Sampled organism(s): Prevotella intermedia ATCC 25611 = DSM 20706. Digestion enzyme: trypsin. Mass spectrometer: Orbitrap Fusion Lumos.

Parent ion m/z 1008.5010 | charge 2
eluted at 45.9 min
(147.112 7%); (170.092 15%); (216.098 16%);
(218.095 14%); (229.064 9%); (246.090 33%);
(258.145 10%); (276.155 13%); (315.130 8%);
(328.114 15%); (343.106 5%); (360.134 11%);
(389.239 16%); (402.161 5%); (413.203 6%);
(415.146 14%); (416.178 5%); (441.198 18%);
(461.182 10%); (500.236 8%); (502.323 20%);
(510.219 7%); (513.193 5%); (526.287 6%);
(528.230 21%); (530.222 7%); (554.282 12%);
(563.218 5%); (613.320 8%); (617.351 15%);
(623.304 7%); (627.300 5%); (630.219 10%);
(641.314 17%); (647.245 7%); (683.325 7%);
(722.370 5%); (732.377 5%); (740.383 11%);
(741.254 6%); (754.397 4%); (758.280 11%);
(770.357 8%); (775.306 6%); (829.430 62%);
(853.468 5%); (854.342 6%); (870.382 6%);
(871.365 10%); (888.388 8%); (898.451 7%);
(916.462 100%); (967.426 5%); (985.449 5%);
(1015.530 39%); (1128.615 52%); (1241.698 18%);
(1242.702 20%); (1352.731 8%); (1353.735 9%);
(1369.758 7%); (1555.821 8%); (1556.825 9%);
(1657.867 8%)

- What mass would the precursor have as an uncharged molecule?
  Multiplying (m/z − 1.00728) by 2 gives a neutral mass of 2014.987 Da.

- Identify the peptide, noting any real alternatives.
  NMNTGEQILVSPDDLIEK
Est. probability: 99%

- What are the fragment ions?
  [(916.462, "y8"), (829.430, "y7"), (1128.615, "y10"), (1015.530, "y9"), (246.090, "b2"), (1242.702, "y11 iso1"), (502.323, "y4"), (1241.698, "y11"), (441.198, "int PDDL"), (389.239, "y3"), (216.098, "int NT"), (617.351, "y5"), (328.114, "int PDD"), (415.146, "int SPDD"), (218.095, "a2"), (276.155, "y2"), (554.282, "int PDDLI"), (360.134, "b3"), (758.280, "b7-NH3"), (258.145, "y2-H2O"), (461.182, "b4"), (871.365, "b8-NH3"), (630.219, "b6-NH3"), (229.064, "b2-NH3"), (1556.825, "y14 iso1"), (1353.735, "y12-NH3 iso1"), (1555.821, "y14"), (315.130, "int GEQ"), (1352.731, "y12-NH3"), (888.388, "b8"), (898.451, "y8-H2O"), (147.112, "y1"), (683.325, "int PDDLIE"), (647.245, "b6"), (1369.758, "y12"), (775.306, "b7"), (870.382, "b8-H2O"), (416.178, "int TGEQ"), (402.161, "int NTGE"), (343.106, "b3-NH3"), (732.377, "y6")]

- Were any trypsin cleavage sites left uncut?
  No site was missed.

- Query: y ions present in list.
  y1, y2, y3, y4, y5, y6, y7, y8, y9, y10, y11, y12 and y14.

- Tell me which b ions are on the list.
  b2, b3, b4, b6, b7 and b8.

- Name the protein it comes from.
  Histidine--tRNA ligase (hisS, A0A0S3UHC6), residues 434 to 451.